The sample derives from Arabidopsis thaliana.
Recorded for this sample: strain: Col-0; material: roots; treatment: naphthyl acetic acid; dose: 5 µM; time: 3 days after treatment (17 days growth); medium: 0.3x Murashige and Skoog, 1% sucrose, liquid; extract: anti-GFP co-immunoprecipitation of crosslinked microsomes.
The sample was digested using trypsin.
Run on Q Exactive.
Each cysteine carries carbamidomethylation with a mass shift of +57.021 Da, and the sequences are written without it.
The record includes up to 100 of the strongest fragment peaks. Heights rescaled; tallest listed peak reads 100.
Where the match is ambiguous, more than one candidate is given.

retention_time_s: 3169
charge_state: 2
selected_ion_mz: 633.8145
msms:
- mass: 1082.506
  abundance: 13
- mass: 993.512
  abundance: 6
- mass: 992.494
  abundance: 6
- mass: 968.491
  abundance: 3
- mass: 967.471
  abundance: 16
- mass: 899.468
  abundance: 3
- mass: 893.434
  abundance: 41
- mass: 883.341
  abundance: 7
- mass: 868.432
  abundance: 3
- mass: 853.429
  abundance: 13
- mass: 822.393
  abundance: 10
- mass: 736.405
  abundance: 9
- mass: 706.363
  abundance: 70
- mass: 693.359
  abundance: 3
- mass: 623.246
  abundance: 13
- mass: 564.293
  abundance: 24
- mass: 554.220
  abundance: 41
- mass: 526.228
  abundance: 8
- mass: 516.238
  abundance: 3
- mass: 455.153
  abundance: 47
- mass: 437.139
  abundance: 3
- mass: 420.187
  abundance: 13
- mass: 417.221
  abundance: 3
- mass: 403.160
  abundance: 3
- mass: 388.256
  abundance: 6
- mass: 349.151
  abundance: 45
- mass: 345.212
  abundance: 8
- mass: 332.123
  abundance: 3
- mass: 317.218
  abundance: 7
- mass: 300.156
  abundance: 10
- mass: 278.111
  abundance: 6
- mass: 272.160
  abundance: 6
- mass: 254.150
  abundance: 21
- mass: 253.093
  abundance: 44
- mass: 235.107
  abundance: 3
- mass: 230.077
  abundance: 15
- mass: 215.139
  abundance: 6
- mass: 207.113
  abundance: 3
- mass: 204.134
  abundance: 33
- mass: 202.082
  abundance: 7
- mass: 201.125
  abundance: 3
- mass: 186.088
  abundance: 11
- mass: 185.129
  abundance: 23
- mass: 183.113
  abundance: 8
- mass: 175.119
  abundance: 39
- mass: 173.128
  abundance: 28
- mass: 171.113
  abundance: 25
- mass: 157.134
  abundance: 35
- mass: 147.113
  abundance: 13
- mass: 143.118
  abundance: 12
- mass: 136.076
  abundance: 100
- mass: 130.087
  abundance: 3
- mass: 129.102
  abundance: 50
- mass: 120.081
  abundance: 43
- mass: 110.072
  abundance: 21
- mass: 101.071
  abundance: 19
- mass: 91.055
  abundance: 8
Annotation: 175.12 y1; 417.22 y3; 564.29 y4; 706.36 y6; 853.43 y7; 967.47 y8; 1082.51 y9; 185.13 b2; 300.16 b3; 157.13 a2; 272.16 a3; 101.07 imm. Q; 120.08 imm. F
Peptide candidates:
- LADNFAAFNQR [0.99]
Formula: C56H83N17O17; Mass error: -0.7 ppm; Matched intensity: 31%; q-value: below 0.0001
Likely co-fragmented peptide: DHSDVSNQLYANYAIGK/3 at m/z 632.30, with 147.11 y1; 204.13 y2; 253.09 b2; 317.22 y3; 388.26 y4; 455.15 b4; 554.22 b5; 736.41 y7; 899.47 y8